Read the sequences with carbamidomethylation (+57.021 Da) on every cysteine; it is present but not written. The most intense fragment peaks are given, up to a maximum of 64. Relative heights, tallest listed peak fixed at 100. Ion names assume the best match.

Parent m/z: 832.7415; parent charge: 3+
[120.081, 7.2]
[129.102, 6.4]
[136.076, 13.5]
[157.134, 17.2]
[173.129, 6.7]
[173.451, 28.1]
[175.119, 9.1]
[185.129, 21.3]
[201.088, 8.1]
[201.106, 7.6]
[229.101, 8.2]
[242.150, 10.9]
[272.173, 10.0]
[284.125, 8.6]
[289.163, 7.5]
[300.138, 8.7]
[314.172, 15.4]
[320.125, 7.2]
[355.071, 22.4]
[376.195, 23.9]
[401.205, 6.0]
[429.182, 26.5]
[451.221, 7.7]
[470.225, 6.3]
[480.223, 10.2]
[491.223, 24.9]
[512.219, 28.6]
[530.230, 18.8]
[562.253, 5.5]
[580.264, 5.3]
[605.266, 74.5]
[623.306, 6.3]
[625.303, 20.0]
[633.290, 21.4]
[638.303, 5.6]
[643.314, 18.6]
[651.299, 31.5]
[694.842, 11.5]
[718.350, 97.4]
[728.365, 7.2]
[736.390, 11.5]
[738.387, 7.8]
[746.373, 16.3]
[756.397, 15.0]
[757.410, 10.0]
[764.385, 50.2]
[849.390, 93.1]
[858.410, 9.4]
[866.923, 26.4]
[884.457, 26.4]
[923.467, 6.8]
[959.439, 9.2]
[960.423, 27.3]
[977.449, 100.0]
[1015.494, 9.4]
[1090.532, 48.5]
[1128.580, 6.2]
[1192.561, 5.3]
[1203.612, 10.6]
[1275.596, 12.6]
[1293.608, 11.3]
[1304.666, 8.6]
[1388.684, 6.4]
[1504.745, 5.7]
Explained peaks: 175.119 y(1) +R, 289.163 y(2) +N, 376.195 y(3) +S, 491.223 y(4) +D, 605.266 y(5) +N, 718.350 y(6) +I, 849.390 y(7) +M, 977.449 y(8) +Q, 1090.532 y(9) +L, 1203.612 y(10) +L, 1304.666 y(11) +T, 1504.745 y(13) +AE, 866.923 y(15) 2+ +PM, 923.467 y(16) 2+ +I, 185.129 b(2) +LA, 314.172 b(3) +E, 401.205 b(4) +S, 651.299 b(6) +SY, 764.385 b(7) +I, 1192.561 b(11), 1293.608 b(12) +T, 959.439 y(8)-H2O, 960.423 y(8)-NH3, 480.223 y(8)-H2O 2+, 858.410 y(15)-NH3 2+, 470.225 b(5)-H2O, 633.290 b(6)-H2O, 746.373 b(7)-H2O, 1275.596 b(12)-H2O, 1388.684 b(13)-H2O, 157.134 a(2), 623.306 a(6), 736.390 a(7), 201.088 AE internal, 201.106 PM-CO internal, 229.101 PM internal, 242.150 LQ internal, 300.138 PMA internal, 429.182 PMAE internal, 451.221 SSYI internal, 530.230 PMAET internal, 643.314 PMAETL internal, 136.076 imm Y
First choice: LAESSYIPMAETLLQMINDSNR
ID confidence: near certain
Other candidates: none found
PTMs: none
Explained intensity: 79%
Bond coverage: 17 of 21
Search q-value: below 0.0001
Precursor neutral mass: 2495.203 Da

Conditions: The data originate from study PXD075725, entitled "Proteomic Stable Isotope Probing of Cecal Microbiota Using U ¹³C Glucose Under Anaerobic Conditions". Proteins extracted from anaerobic cultures, FASP trypsin digestion (30 kDa filters), desalted; 1 µg peptides on XSelect CSH C18 nanoLC, 90 min gradient, Orbitrap Fusion DDA, HCD MS2 at 30,000 resolution, 5 m/z isolation window. Recorded for this sample: organism: mouse cecal microbiota; treatment: 100% U-13C glucose labelling; medium: deoxygenated M9 medium with 0.3 g/L sodium thioglycolate; setting: anaerobic incubation. Protease used: trypsin. Spectra from Orbitrap Fusion Lumos, fragmentation method HCD.